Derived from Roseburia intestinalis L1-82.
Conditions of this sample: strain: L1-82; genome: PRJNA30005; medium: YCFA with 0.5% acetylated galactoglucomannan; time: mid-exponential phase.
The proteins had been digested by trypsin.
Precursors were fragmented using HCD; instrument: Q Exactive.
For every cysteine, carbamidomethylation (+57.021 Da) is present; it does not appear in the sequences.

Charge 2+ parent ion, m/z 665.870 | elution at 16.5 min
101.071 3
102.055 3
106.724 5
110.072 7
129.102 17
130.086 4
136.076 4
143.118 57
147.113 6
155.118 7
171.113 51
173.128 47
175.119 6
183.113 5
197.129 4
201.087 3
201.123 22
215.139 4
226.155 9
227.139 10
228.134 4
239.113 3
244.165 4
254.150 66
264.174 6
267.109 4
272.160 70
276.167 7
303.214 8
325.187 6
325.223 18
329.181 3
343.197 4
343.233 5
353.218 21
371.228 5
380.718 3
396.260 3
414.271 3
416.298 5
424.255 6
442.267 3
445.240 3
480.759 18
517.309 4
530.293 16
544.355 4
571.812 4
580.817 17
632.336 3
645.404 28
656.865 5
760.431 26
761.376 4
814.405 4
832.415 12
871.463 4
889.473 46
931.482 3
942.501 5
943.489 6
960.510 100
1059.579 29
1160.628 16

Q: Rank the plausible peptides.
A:
1) GLTVAEDTQLRK (99%)

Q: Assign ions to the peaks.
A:
* 147.113 = y1
* 303.214 = y2
* 416.298 = y3
* 544.355 = y4
* 645.404 = y5
* 760.431 = y6
* 380.718 = y6²⁺
* 889.473 = y7
* 445.240 = y7²⁺
* 960.510 = y8
* 480.759 = y8²⁺
* 1059.579 = y9
* 530.293 = y9²⁺
* 1160.628 = y10
* 580.817 = y10²⁺
* 171.113 = b2
* 272.160 = b3
* 371.228 = b4
* 442.267 = b5
* 129.102 = y1-H2O
* 130.086 = y1-NH3
* 871.463 = y7-H2O
* 942.501 = y8-H2O
* 943.489 = y8-NH3
* 571.812 = y10-H2O²⁺
* 254.150 = b3-H2O
* 353.218 = b4-H2O
* 424.255 = b5-H2O
* 143.118 = a2
* 244.165 = a3
* 343.233 = a4
* 414.271 = a5
* 656.865 = precursor-H2O²⁺
* 173.128 = internal TV-CO
* 183.113 = internal TV-H2O
* 197.129 = internal LT-H2O
* 201.087 = internal AE
* 201.123 = internal TV
* 215.139 = internal LT
* 325.187 = internal TQL-H2O
* 343.197 = internal TQL
* 101.071 = imm(Q)
* 102.055 = imm(E)

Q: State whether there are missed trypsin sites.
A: 1, located after R11.

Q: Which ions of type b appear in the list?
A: b2, b3, b4 and b5.